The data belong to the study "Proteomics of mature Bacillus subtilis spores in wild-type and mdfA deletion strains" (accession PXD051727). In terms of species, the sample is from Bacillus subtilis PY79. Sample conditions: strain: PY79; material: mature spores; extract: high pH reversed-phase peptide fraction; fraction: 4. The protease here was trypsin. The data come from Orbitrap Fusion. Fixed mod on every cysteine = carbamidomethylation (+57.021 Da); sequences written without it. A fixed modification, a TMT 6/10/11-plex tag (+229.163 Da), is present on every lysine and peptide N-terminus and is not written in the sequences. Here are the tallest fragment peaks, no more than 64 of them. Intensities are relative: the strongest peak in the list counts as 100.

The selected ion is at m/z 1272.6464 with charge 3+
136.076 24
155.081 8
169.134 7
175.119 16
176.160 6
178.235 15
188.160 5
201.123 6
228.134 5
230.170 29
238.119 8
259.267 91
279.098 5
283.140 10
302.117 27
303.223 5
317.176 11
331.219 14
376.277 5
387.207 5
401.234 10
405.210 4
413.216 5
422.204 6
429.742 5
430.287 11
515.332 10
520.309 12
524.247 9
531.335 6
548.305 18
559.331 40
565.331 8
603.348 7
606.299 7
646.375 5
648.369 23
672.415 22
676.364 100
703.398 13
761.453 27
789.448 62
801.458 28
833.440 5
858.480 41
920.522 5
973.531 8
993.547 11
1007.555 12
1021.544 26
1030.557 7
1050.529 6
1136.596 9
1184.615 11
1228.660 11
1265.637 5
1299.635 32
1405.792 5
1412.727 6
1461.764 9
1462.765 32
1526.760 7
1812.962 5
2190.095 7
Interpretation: TVEIEGYYDINVWYSYADNTKTEVVTER
Match confidence: 0.99
Molecular formula: C167[13C]8H261N37[15N]2O56 | Calculated mass: 3814.8983 Da | Precursor mass error: +5.0 ppm | Cleavages seen: 17 of 27 | Protein: Spore coat protein E (cotE, P14016) | Taxon: Bacillus subtilis | Neutral mass: 3814.917 Da
Peak assignments: 175.119 y1, 405.210 y3, 603.348 y5, 833.440 y7, 646.375 y9++, 1405.792 y10, 703.398 y10++, 331.219 b1, 430.287 b2, 559.331 b3, 672.415 b4, 801.458 b5, 858.480 b6, 1021.544 b7, 1184.615 b8, 1299.635 b9, 1412.727 b10, 1526.760 b11, 303.223 a1, 531.335 a3, 993.547 a7, 136.076 imm Y, 230.170 tag ion